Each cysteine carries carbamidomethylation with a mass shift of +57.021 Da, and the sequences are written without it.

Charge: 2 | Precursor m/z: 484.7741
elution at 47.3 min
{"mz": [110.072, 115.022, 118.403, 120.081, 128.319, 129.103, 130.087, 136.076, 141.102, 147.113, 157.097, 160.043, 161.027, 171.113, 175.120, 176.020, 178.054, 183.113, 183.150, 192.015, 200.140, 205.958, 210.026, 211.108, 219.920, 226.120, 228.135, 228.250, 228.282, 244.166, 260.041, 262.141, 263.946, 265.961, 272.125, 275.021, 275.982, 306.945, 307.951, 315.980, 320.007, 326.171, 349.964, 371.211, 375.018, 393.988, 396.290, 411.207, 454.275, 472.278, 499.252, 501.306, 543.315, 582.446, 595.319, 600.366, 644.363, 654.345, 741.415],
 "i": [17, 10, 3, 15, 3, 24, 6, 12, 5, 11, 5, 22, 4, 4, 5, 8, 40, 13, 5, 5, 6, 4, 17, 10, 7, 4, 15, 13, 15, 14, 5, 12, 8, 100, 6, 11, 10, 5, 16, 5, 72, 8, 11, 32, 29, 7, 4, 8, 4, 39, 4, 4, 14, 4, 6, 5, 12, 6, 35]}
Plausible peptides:
  INPTAPLDK (prob. 99%)
Formula: C43H73N11O14
Mass error: -0.2 ppm
Bond coverage: 6 of 8
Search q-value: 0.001
Residues the ladder does not order: I1-N2, P6-L7
Peaks accounted for: y1-H2O (129.103) | y1-NH3 (130.087) | y1 (147.113) | a2 (200.140) | b2-NH3 (211.108) | b2 (228.135) | y2 (262.141) | int(PLD) (326.171) | y7²⁺ (371.211) | y4 (472.278) | y5 (543.315) | y6 (644.363) | y7 (741.415)

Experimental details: Organism(s): Temnothorax nylanderi. The digesting enzyme was trypsin. Instrument = Q Exactive HF; fragmentation = HCD.